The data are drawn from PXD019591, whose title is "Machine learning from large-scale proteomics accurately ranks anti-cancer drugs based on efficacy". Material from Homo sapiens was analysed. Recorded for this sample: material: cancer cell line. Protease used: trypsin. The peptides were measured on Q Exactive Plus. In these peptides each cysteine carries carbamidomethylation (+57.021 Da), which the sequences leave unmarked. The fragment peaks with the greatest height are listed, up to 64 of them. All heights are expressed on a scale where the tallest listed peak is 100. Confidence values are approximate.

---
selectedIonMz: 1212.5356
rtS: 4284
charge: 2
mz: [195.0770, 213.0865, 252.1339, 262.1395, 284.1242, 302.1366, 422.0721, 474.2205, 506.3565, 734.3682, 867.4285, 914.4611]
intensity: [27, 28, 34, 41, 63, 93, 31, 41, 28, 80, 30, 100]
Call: ETAVPGPLGIEDIS[Phospho]PNLS[Phospho]PDDK
Posterior probability: 60%
Other candidates: nothing close
Neutral mass: 2423.057 Da
Annotated peaks: 262.1395 [y2 +DK] | 474.2205 [y4 +PD] | 302.1366 [b3 +ETA] | 867.4285 [y8-H3PO4] | 213.0865 [b2-H2O] | 284.1242 [b3-H2O] | 252.1339 [int(PGP)]